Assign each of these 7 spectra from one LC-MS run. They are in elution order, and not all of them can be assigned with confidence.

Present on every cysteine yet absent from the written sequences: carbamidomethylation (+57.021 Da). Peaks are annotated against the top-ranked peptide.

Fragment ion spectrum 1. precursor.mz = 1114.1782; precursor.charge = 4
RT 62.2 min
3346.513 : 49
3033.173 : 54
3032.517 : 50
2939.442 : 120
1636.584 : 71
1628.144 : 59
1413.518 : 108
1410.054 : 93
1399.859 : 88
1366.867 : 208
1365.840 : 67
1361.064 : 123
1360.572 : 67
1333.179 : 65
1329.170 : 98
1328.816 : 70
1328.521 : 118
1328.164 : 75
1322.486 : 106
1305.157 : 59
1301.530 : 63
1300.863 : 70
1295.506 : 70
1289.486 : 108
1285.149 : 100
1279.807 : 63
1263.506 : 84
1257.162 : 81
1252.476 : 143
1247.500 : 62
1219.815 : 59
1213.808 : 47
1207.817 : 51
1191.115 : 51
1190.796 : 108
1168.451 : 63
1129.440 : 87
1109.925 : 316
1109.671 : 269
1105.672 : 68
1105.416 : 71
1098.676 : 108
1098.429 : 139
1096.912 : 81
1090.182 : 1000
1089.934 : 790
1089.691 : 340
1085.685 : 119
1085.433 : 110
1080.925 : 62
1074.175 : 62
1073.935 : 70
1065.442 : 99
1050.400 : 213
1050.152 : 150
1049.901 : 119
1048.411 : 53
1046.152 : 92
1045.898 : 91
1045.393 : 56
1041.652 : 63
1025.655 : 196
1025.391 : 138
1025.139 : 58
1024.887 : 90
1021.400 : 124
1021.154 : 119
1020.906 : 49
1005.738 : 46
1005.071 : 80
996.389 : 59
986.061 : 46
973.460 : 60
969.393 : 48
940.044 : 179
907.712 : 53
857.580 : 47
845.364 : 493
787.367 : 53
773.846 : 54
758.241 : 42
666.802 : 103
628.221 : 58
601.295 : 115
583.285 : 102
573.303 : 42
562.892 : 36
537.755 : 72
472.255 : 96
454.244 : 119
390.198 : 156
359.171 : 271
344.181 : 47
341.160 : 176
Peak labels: y4 at 390.198, y8 at 845.364, y9 +K at 973.460, y10^2+ +T at 537.755, y12^2+ +EE at 666.802, y14^2+ +VD at 773.846, y17^2+ +EM[Oxidation]D at 969.393, y24^3+ at 940.044, y33^3+ at 1285.149, y34^3+ +E at 1328.164, y35^3+ +L at 1365.840, y36^4+ +T at 1049.901, b3 +AWT at 359.171, b4 +L at 472.255, b5 +E at 601.295, b7 +GE at 787.367, b14 at 1636.584, y22-H3PO4^2+ at 1247.500, y24-H3PO4^2+ at 1360.572, b3-H2O at 341.160, b4-H2O at 454.244, b5-H2O at 583.285, a5 at 573.303, p-H3PO4^4+ at 1089.691, p-H2O^4+ at 1109.671, p-NH3^4+ at 1109.925, int TLE at 344.181, int PENDGD at 628.221, y36^4+ M+1 at 1050.152, y36^4+ M+2 at 1050.400, p-H3PO4^4+ M+1 at 1089.934, p-H3PO4^4+ M+2 at 1090.182, y24-H3PO4^2+ M+1 at 1361.064
Plausible peptides:
1. AWTLEGES[Phospho]DDEEGHPEEKS[Phospho]ETEM[Oxidation]DVDEETKPENDGDAK: 45%
2. AWTLEGES[Phospho]DDEEGHPEEKSET[Phospho]EM[Oxidation]DVDEETKPENDGDAK: 40%
Same sequence; the site is what is uncertain.

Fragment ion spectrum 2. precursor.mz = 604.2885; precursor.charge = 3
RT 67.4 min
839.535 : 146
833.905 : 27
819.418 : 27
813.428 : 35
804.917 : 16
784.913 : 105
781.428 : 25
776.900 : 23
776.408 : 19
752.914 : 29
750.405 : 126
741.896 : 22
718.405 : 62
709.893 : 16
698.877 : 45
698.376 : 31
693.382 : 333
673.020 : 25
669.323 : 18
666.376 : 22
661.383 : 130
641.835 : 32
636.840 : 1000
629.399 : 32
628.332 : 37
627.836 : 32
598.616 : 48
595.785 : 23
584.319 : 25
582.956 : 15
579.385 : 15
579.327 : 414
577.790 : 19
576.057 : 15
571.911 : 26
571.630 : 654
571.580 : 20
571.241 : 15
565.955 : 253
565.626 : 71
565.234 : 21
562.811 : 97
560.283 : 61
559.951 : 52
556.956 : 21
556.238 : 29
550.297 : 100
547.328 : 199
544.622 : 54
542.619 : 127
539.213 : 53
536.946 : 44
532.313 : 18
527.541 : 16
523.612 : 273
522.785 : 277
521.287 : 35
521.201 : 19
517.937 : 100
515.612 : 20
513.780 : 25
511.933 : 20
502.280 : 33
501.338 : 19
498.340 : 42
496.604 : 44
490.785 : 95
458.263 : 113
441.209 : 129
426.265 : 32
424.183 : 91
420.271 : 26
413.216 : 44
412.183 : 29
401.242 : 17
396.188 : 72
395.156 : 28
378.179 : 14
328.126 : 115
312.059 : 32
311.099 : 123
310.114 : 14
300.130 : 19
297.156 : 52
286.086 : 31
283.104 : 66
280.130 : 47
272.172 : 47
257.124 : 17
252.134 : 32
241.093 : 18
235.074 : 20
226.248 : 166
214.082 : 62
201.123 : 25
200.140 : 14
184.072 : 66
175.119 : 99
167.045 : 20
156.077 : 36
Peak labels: y1 +R at 175.119, y4 +PLI at 498.340, y6^2+ +M[Oxidation]R at 401.242, y7^2+ +N at 458.263, y8^2+ +E at 522.785, y9^2+ +I at 579.327, y10^2+ +D at 636.840, y11^2+ +L at 693.382, y12^2+ +N at 750.405, y13^2+ +S[Phospho] at 833.905, b3 +SGS[Phospho] at 312.059, y7-CH4SO^2+ at 426.265, y8-CH4SO^2+ at 490.785, y8-H2O^2+ at 513.780, y9-CH4SO^2+ at 547.328, y10-H2O^2+ at 627.836, y10-NH3^2+ at 628.332, y11-CH4SO^2+ at 661.383, y12-CH4SO^2+ at 718.405, y12-NH3^2+ at 741.896, y13-H3PO4^2+ at 784.913, y14-H3PO4^2+ at 813.428, b3-H3PO4 at 214.082, b4-H3PO4 at 328.126, b5-H3PO4 at 441.209, b6-H3PO4 at 556.238, b7-H3PO4 at 669.323, p-H3PO4^3+ at 571.630, p-CH4SO^3+ at 582.956, p-NH3^3+ at 598.616
Plausible peptides:
1. SGS[Phospho]NLDIENM[Oxidation]RPLIR: 98%
Error: -0.4 ppm; Bonds covered: 10 of 14

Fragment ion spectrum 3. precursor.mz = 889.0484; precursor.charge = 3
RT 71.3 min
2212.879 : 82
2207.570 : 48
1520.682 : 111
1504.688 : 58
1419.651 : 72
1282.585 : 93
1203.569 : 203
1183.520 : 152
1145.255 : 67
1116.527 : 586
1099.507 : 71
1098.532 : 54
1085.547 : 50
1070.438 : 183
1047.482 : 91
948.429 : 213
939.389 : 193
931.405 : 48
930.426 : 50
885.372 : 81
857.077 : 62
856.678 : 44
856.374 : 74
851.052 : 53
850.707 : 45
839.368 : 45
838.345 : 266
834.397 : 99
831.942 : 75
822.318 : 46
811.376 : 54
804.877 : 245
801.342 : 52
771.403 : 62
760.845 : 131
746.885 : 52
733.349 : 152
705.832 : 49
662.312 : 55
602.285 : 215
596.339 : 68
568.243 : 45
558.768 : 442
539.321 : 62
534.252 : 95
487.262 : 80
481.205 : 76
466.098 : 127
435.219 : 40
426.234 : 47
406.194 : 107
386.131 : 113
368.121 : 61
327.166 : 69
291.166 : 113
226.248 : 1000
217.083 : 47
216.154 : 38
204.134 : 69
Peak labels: y2 +GK at 204.134, y3 +S at 291.166, y4 +D at 406.194, y5 +Q at 534.252, y6 +Q at 662.312, y7 +A at 733.349, y8 +T at 834.397, y11 +PAN at 1116.527, y11^2+ at 558.768, y12 +S at 1203.569, y12^2+ at 602.285, y15 +TSE at 1520.682, y15^2+ at 760.845, y9-H2O at 930.426, y9-NH3 at 931.405, y11-NH3 at 1099.507, b4-H3PO4 at 386.131, b4-H2O at 466.098, b8-H3PO4 at 801.342, b10-H3PO4 at 1047.482, int SE at 217.083
Plausible peptides:
1. S[Phospho]DNSLSSQFVTSESPANTAQQDSGK: 65%
2. SDNS[Phospho]LSSQFVTSESPANTAQQDSGK: 25%
Same sequence; the site is what is uncertain.

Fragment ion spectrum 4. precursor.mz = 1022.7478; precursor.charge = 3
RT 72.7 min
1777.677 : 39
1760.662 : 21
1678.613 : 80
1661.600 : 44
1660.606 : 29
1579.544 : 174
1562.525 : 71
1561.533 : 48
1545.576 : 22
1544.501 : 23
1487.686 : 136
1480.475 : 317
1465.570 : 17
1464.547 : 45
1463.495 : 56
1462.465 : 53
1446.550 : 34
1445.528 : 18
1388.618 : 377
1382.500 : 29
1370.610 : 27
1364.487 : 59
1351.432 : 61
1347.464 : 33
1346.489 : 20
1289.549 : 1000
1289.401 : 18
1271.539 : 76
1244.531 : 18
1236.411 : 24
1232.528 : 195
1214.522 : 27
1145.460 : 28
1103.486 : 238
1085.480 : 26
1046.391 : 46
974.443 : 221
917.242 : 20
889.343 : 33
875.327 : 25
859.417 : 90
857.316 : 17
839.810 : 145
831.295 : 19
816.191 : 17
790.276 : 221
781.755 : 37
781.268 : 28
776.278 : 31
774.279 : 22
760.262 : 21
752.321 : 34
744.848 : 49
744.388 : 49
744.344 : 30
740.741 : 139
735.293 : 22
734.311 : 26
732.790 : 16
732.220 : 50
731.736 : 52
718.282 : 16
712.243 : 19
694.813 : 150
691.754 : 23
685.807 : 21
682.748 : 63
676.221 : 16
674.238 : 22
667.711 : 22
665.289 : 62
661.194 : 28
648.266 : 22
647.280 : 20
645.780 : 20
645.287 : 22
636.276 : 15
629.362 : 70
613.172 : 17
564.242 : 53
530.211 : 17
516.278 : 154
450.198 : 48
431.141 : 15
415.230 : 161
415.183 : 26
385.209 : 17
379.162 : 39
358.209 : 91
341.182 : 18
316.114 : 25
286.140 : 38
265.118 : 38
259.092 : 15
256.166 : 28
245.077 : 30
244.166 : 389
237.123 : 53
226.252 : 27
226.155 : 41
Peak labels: y2 +PK at 244.166, y3 +N at 358.209, y4 +G at 415.230, y5 +T at 516.278, y6 +L at 629.362, y7 +D at 744.388, y8 +D at 859.417, y9 +D at 974.443, y10 +E at 1103.486, y11 +E at 1232.528, y12 +G at 1289.549, y13 +V at 1388.618, y13^2+ at 694.813, y14 +V at 1487.686, y14^2+ at 744.344, b2 +TY at 265.118, b3 +N at 379.162, b4 +A at 450.198, b5 +N at 564.242, b6 +T at 665.289, b7 +S at 752.321, b11 at 1236.411, b12 +D at 1351.432, b13 +E at 1480.475, b14 +V at 1579.544, b15 +V at 1678.613, b16 +V at 1777.677, y2-H2O at 226.155, y3-NH3 at 341.182, y10-H2O at 1085.480, y11-H2O at 1214.522, y12-H2O at 1271.539, y12-H2O^2+ at 636.276, y13-H2O at 1370.610, y13-H2O^2+ at 685.807, b6-H2O at 647.280, b6-NH3 at 648.266, b7-H2O at 734.311, b7-NH3 at 735.293, b13-H3PO4 at 1382.500, b13-H2O at 1462.465, b14-H2O at 1561.533, b14-NH3 at 1562.525, b15-H2O at 1660.606, b16-NH3 at 1760.662, a2 at 237.123, int DE at 245.077, int VVG at 256.166, int EE at 259.092, int VGE at 286.140, int GEE at 316.114, int VVGE at 385.209, int VGEE at 415.183, int GEED at 431.141, y14^2+ M+1 at 744.848, b15-H2O M+1 at 1661.600
Plausible peptides:
1. TYNANTSSS[Phospho]DDDEVVVGEEDDDLTGNPK: 55%
2. TYNANTSS[Phospho]SDDDEVVVGEEDDDLTGNPK: 40%
Same sequence; the site is what is uncertain.

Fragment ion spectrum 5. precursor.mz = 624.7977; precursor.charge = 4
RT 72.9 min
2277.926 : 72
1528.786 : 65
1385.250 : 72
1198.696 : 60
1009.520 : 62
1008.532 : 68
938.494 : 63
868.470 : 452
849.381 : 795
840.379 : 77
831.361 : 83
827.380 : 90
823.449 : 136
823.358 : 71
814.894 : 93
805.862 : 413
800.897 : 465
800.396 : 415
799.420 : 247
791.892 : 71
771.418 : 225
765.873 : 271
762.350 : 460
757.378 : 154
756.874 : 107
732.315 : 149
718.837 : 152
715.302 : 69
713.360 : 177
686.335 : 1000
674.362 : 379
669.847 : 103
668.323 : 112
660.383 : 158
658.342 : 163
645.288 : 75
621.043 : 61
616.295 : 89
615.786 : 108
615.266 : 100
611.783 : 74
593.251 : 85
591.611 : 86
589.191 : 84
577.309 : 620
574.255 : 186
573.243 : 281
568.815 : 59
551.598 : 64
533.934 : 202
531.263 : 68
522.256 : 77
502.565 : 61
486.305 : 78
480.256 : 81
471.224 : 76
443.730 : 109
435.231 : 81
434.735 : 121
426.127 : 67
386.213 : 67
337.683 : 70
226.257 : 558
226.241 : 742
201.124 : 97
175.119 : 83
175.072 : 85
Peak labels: y1 +R at 175.119, y4 +SAF at 480.256, y5 +P at 577.309, y6 +P at 674.362, y6^2+ at 337.683, y7 +P at 771.418, y7^2+ at 386.213, y8 +P at 868.470, y8^2+ at 434.735, y13^2+ at 718.837, y14^2+ +S at 762.350, y15^2+ +S at 805.862, y16^2+ +S at 849.381, b6 at 686.335, b7 +I at 799.420, b8^2+ +S at 443.730, y10-H3PO4 at 1008.532, y11-H3PO4^2+ at 568.815, y13-H3PO4^2+ at 669.847, y14-H3PO4^2+ at 713.360, y15-H3PO4^2+ at 756.874, y16-H3PO4^2+ at 800.396, y16-H2O^2+ at 840.379, b6-H2O at 668.323, b15-H3PO4^2+ at 765.873, a6 at 658.342, int SS at 175.072, int IS at 201.124, y15-H3PO4^2+ M+1 at 757.378, y16-H3PO4^2+ M+1 at 800.897
Plausible peptides:
1. [Acetyl]-ADKTDIISSSSDKAS[Phospho]PPPPSAFR: 98%
Error: +1.4 ppm; Bonds covered: 11 of 22

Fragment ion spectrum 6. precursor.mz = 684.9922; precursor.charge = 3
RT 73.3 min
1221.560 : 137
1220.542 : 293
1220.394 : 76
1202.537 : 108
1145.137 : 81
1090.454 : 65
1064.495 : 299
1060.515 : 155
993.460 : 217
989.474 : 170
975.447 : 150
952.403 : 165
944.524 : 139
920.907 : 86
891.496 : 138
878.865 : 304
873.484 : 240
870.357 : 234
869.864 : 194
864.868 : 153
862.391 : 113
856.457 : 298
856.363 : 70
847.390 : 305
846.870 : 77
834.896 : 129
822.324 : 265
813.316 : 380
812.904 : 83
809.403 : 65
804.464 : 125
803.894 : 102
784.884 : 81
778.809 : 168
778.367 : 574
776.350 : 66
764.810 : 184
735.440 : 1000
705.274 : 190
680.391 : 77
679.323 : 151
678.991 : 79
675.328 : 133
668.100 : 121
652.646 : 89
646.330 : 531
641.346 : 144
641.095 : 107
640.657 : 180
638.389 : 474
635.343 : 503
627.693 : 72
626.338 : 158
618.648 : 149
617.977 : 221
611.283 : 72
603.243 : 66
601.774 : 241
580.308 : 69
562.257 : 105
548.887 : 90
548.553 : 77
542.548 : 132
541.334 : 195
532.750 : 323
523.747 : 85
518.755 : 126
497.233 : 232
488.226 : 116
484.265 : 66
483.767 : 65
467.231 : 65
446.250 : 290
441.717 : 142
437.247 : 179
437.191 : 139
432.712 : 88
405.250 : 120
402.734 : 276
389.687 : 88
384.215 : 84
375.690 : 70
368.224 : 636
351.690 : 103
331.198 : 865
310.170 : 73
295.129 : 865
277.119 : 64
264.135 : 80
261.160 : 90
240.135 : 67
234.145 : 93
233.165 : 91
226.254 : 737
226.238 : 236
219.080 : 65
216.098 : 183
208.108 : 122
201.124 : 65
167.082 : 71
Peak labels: y2 +SK at 234.145, y3 +P at 331.198, y5 +PL at 541.334, y6 +P at 638.389, y7 +P at 735.440, y7^2+ at 368.224, y9 +SS[Phospho] at 989.474, y10 +A at 1060.515, b3 +LRS[Phospho] at 437.191, b6 +PLM at 778.367, b6^2+ at 389.687, b8 +SQ at 993.460, b8^2+ at 497.233, b9 +A at 1064.495, b9^2+ at 532.750, y8-H3PO4 at 804.464, y8-H3PO4^2+ at 402.734, y9-H3PO4 at 891.496, y9-H3PO4^2+ at 446.250, b6-H3PO4 at 680.391, b7-H2O at 847.390, b7-H3PO4^2+ at 384.215, b8-H2O at 975.447, b8-H2O^2+ at 488.226, b9-H3PO4^2+ at 483.767, b9-H2O^2+ at 523.747, b11-H3PO4 at 1220.542, b15-H3PO4^2+ at 812.904, p-H2O^3+ at 678.991, int SQ at 216.098, int MS at 219.080, int PPPL at 405.250, b9-H3PO4^2+ M+1 at 484.265, p-H2O^3+ M+1 at 679.323
Plausible peptides:
1. LRS[Phospho]PLMSQASS[Phospho]PPPLPSK: 98%
Error: +1.5 ppm; Bonds covered: 9 of 17

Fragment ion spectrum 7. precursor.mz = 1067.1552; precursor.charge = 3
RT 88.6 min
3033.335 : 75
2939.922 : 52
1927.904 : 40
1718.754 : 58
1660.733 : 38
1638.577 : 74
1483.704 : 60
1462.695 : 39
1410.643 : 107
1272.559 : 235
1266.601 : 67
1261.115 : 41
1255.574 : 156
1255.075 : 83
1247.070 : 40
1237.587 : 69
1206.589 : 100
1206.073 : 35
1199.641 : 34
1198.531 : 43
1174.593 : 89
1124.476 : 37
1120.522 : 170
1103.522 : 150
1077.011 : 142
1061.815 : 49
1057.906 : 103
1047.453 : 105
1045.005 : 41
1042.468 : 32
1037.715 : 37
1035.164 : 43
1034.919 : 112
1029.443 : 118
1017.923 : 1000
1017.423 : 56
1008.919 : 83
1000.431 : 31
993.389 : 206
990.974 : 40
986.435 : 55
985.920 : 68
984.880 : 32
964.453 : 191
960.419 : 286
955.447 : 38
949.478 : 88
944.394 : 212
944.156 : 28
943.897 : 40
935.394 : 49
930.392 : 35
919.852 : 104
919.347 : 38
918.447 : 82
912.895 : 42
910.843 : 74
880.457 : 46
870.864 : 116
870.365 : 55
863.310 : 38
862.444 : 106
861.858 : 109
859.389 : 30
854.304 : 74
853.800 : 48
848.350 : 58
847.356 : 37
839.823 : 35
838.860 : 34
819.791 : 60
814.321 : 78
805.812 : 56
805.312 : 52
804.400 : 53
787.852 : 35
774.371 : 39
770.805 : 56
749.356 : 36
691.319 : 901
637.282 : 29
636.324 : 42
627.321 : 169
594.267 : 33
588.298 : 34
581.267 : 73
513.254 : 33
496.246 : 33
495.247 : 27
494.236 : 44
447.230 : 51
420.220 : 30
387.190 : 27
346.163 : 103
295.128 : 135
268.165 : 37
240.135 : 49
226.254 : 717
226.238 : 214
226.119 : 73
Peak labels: y4 at 447.230, y5 +M[Oxidation] at 594.267, y6 +P at 691.319, y6^2+ at 346.163, y7 +I at 804.400, y8 +N at 918.447, y10 +GQ at 1103.522, y11 +Y at 1266.601, y13 +GS at 1410.643, y15 +SY at 1660.733, y16^2+ +G at 859.389, y18 +PL at 1927.904, y18^2+ at 964.453, y20^2+ +PQ at 1077.011, y21^2+ +S at 1120.522, y24^2+ +PAL at 1261.115, b9 at 960.419, b10 +S at 1047.453, b12 +PQ at 1272.559, b23^2+ at 1198.531, b24^2+ +I at 1255.075, y6-CH4SO at 627.321, y18-H2O^2+ at 955.447, y20-CH4SO^2+ at 1045.005, b5-H2O at 494.236, b6-H3PO4 at 581.267, b8-H3PO4 at 749.356, b9-H3PO4 at 862.444, b10-H3PO4 at 949.478, b10-H2O at 1029.443, b12-H3PO4 at 1174.593, b13-H3PO4^2+ at 636.324, b24-H3PO4^2+ at 1206.073, int PLG at 268.165, b24^2+ M+1 at 1255.574
Plausible peptides:
1. HSSSIS[Phospho]PALSPQPLGSYGSYGQNIPM[Oxidation]GSQR: 60%
2. HSSS[Phospho]ISPALSPQPLGSYGSYGQNIPM[Oxidation]GSQR: 15%
3. HS[Phospho]SSISPALSPQPLGSYGSYGQNIPM[Oxidation]GSQR: 10%
4. HSS[Phospho]SISPALSPQPLGSYGSYGQNIPM[Oxidation]GSQR: 10%
Same sequence; the site is what is uncertain.

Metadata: The specimen is from Arabidopsis thaliana. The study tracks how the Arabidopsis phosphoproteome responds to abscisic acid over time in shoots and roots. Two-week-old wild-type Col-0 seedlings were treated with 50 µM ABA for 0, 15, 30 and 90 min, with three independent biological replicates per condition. The proteins underwent trypsin digestion. Spectra were acquired by HCD fragmentation; the instrument was Q Exactive.